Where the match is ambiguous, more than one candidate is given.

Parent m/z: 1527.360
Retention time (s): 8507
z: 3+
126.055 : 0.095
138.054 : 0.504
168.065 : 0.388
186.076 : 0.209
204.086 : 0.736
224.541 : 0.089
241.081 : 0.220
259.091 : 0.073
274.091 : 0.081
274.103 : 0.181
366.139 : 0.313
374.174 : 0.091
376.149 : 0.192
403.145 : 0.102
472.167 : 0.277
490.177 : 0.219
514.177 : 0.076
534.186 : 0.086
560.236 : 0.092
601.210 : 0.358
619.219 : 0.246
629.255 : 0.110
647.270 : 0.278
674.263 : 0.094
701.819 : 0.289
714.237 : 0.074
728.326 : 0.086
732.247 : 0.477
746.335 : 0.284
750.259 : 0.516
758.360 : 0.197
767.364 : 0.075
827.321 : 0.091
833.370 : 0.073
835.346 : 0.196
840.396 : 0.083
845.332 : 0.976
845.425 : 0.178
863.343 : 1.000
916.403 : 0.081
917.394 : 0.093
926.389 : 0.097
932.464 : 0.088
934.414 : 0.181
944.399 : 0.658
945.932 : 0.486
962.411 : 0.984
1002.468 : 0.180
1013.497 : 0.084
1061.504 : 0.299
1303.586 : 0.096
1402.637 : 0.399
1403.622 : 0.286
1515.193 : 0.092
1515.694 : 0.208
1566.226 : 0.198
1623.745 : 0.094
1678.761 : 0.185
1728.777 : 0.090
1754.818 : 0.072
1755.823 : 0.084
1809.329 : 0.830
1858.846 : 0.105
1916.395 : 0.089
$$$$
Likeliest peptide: SESGEEMLVPFQDTPVEVEQNTELPDYLPEDESPTKEQDK isolated at M+1 (strong, 85%)
PTMs: none; Calculated monoisotopic mass: 4578.0643 Da; Matched intensity: 67%; Source protein: Armadillo repeat-containing protein 1 (ARMC1, Q9NVT9); Location: 214-253; Protein's organism: Homo sapiens
Assignments:
- internal-EE-H2O, 241.08
- internal-EE, 259.09
- internal-ESG, 274.10
- internal-EML, 374.17
- internal-PDY, 376.15
- internal-ESGE, 403.15
- b5-H2O, 472.17
- b5, 490.18
- b6-H2O, 601.21
- b6, 619.22
- y12 2+, 701.82
- b7-H2O, 732.25
- b7, 750.26
- y13 2+, 758.36
- a8, 835.35
- b8-H2O, 845.33
- y7, 845.43
- b8, 863.34
- y8, 932.46
- a9, 934.41
- b9-H2O, 944.40
- y16 2+, 945.93
- b9, 962.41
- y17 2+, 1002.47
- y9, 1061.50
- y12, 1402.64
- y26 2+, 1515.19
- y26 2+ M+1, 1515.69
- y14, 1678.76
- b16-H2O, 1728.78
- y31 2+, 1809.33
- y32 2+, 1858.85

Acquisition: Biological source: Homo sapiens. Recorded for this sample: method: strong cation exchange fractionation; extract: strong cation exchange peptide fraction; fraction: SCX fraction 3. Protein cleavage by trypsin. Dissociation method: HCD.